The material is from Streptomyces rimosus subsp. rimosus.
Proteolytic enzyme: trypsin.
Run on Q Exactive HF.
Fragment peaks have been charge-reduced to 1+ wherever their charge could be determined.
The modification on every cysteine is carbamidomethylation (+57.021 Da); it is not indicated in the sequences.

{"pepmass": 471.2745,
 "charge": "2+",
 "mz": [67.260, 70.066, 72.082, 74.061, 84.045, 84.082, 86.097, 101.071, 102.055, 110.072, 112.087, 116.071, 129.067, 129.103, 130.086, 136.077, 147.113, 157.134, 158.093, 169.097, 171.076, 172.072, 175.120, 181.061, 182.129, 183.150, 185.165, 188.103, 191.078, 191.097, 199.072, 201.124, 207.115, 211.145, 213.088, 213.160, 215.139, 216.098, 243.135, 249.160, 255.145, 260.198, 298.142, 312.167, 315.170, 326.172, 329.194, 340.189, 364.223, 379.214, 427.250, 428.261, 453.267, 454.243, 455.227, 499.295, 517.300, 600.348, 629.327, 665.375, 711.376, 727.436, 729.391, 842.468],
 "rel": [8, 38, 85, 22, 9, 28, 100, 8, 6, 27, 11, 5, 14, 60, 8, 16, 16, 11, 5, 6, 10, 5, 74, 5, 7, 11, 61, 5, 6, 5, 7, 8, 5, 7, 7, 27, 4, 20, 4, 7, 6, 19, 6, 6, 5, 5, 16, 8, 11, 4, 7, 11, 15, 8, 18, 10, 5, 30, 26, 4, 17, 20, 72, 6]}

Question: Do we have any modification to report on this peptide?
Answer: No, none.

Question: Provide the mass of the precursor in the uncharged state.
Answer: It is 940.534 Da, since (m/z − 1.00728) × 2 gives that value.

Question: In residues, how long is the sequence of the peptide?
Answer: Length: 9 residues.

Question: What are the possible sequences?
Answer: VLETAVGPR (99%)

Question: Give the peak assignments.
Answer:
m/z 175.120: y1+
m/z 329.194: y3+
m/z 428.261: y4+
m/z 499.295: y5+
m/z 600.348: y6+
m/z 729.391: y7+
m/z 842.468: y8+
m/z 213.160: b2+
m/z 158.093: y1-NH3+
m/z 255.145: y2-NH3+
m/z 312.167: y3-NH3+
m/z 711.376: y7-H2O+
m/z 185.165: a2+
m/z 215.139: internal LE-CO
m/z 243.135: internal LE
m/z 70.066: immonium P
m/z 72.082: immonium V
m/z 74.061: immonium T
m/z 84.045: immonium E-H2O
m/z 86.097: immonium L/I
m/z 102.055: immonium E
m/z 112.087: immonium R-NH3

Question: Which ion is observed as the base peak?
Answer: It is immonium L/I at m/z 86.097: the immonium ion of leucine or isoleucine.